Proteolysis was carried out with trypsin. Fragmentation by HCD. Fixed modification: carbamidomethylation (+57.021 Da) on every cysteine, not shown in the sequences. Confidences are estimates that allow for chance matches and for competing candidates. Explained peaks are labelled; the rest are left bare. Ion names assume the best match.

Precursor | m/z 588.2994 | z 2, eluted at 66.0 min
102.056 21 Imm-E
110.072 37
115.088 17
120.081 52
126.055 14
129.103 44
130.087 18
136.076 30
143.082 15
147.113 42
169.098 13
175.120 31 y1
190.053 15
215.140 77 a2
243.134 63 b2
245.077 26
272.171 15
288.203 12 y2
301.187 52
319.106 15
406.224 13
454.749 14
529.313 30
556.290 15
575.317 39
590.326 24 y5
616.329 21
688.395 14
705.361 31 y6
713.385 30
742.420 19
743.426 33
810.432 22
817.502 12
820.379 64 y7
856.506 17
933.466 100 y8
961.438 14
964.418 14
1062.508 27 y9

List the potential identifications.
1. IEIDDSTNLR	secure

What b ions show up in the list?
b2.

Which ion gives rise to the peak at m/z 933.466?
That peak, m/z 933.466, is y8: the last 8 residues (IDDSTNLR), charge 1+.